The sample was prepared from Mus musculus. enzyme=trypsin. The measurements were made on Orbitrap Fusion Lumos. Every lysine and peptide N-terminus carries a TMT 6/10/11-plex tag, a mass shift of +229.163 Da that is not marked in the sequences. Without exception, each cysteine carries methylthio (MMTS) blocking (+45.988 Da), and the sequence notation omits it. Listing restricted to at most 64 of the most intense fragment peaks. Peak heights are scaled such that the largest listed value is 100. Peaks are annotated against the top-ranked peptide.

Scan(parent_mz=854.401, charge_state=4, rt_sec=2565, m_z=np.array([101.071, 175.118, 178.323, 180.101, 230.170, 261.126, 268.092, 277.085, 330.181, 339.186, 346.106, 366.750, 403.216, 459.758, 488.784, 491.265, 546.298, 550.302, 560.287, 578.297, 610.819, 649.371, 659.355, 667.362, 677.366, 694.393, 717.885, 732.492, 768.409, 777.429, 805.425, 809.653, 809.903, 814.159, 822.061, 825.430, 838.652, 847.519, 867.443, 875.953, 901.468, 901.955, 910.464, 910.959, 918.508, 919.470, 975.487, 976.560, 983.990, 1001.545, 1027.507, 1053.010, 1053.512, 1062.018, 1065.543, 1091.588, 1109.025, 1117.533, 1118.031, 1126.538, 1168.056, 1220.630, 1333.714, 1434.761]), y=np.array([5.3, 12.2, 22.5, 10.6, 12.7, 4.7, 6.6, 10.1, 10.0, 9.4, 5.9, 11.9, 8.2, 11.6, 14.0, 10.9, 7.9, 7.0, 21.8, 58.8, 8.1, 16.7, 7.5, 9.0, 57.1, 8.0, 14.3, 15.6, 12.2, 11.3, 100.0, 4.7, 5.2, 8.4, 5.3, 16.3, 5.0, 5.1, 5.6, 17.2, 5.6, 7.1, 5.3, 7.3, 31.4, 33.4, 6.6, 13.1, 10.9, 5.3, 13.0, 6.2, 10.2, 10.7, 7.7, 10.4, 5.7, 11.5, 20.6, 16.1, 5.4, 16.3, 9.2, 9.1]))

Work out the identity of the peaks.
175.118 [y1 +R], 732.492 [y4 +TKV], 366.750 [y4^2+], 847.519 [y5 +D], 976.560 [y6 +E], 488.784 [y6^2+], 1091.588 [y7 +D], 546.298 [y7^2+], 1220.630 [y8 +E], 610.819 [y8^2+], 1333.714 [y9 +I], 667.362 [y9^2+], 1434.761 [y10 +T], 717.885 [y10^2+], 768.409 [y11^2+ +T], 825.430 [y12^2+ +N], 875.953 [y13^2+ +T], 919.470 [y14^2+ +S], 983.990 [y15^2+ +E], 1027.507 [y16^2+ +S], 491.265 [b3 +SSS], 578.297 [b4 +S], 677.366 [b5 +V], 805.425 [b6 +Q], 918.508 [b7 +L], 1065.543 [b8 +M[+15.9949]], 867.443 [y13-NH3^2+], 910.464 [y14-H2O^2+], 910.959 [y14-NH3^2+], 1062.018 [y17-H3PO4^2+], 1126.538 [y18-H3PO4^2+], 560.287 [b4-H2O], 659.355 [b5-H2O], 1001.545 [b8-CH4SO], 550.302 [a4], 649.371 [a5], 777.429 [a6], 261.126 [int. LM[+15.9949]], 277.085 [int. M[+15.9949]E], 101.071 [imm. Q], 230.170 [whole tag]

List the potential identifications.
1. SSSSVQLM[+15.9949]ES[+79.9663]SESTNTTIEDEDTKVR	85%
2. SSSSVQLM[+15.9949]ESS[+79.9663]ESTNTTIEDEDTKVR	10%
Same sequence; the site is what is uncertain.

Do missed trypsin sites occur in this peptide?
The peptide has 1, after K24.

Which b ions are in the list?
b3, b4, b5, b6, b7 and b8.

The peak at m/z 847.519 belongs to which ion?
m/z 847.519 is labelled y5, which refers to the last 5 residues (DTKVR), charge 1+.